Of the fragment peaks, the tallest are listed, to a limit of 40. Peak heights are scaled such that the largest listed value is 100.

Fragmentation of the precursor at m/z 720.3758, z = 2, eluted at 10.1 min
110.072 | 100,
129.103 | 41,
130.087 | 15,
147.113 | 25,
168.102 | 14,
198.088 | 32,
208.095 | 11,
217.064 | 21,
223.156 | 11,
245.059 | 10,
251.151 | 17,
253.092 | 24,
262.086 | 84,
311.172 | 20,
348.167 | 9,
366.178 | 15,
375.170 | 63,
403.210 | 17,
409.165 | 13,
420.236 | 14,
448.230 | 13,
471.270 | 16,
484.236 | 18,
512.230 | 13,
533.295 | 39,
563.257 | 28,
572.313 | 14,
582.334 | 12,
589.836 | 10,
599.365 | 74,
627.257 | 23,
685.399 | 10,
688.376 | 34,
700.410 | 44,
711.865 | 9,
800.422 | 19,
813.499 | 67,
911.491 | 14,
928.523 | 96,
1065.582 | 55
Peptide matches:
* M[+15.9949]NLHDLTPARGAK: 99%
Modified residues: oxidation on M1
Formula: C60H102N20O19S
Monoisotopic mass: 1438.7351 Da
Matched intensity: 86%
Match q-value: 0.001
Protein's organism: Nitrospira moscoviensis
Order taken from the database: M1-N2, P8-A12
Fragment annotation:
- 147.113: y1
- 599.365: y6
- 700.410: y7
- 813.499: y8
- 928.523: y9
- 1065.582: y10
- 533.295: y10²⁺
- 589.836: y11²⁺
- 262.086: b2
- 375.170: b3
- 512.230: b4
- 627.257: b5
- 129.103: y1-H2O
- 130.087: y1-NH3
- 582.334: y6-NH3
- 911.491: y9-NH3
- 198.088: b2-CH4SO
- 245.059: b2-NH3
- 311.172: b3-CH4SO
- 448.230: b4-CH4SO
- 563.257: b5-CH4SO
- 484.236: a4
- 688.376: precursor-CH4SO²⁺
- 711.865: precursor-NH3²⁺
- 223.156: int. LH-CO
- 251.151: int. LH
- 253.092: int. HD
- 366.178: int. LHD
- 110.072: immonium H

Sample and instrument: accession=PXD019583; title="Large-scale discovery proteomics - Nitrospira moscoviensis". organism=Nitrospira moscoviensis. Experimental condition: strain: M-1; genome: NZ_CP011801.1; material: cells; medium: NOB mineral salts medium with nitrite; setting: membrane bioreactor, steady state; extract: membrane protein fraction (DDM solubilised). The proteins had been digested by trypsin. Mass spectrometer used: Q Exactive.